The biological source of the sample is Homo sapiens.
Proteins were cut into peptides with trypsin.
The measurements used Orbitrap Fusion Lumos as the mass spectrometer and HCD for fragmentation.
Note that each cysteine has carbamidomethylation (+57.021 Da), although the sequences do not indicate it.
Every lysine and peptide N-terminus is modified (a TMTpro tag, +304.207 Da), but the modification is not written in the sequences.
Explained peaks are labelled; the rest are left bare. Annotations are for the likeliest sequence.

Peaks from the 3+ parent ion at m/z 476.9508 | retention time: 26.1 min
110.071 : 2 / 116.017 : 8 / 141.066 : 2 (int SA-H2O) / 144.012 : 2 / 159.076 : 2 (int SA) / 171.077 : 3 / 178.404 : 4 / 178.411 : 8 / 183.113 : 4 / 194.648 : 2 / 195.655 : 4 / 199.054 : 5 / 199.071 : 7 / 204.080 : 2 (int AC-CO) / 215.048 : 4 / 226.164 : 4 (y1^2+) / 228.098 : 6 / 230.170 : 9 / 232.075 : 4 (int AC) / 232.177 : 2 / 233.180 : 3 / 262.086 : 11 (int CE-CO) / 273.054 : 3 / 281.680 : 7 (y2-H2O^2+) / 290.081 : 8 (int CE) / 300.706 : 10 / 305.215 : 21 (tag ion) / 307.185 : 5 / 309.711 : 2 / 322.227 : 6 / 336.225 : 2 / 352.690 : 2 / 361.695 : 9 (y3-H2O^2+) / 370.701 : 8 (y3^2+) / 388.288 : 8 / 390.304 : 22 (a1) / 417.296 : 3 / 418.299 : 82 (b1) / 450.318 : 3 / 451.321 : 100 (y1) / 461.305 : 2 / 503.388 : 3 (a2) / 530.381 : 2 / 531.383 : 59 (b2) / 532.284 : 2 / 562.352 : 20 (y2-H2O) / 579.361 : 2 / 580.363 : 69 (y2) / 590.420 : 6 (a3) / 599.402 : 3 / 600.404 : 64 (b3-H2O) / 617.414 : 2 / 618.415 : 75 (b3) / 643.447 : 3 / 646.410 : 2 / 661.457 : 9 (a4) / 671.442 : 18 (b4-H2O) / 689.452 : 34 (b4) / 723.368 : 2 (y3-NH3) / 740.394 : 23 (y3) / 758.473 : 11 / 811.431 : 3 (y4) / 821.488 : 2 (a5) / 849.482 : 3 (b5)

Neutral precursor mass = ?
1427.831 Da, from (m/z − 1.00728) × 3.

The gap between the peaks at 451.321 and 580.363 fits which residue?
The residue matching the gap of 129.042 is glutamate (E), residue mass 129.043.

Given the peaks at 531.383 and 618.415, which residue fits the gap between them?
A gap of 87.032 fits serine (S), residue mass 87.032.

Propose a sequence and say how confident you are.
ILSACEK - very strong, 99%

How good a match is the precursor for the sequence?
Referenced to the computed m/z of 476.9507, the error is +0.2 ppm.

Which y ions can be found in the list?
y1, y2, y3 and y4.

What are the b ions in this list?
b1, b2, b3, b4 and b5.

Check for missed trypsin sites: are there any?
Missed sites: 0.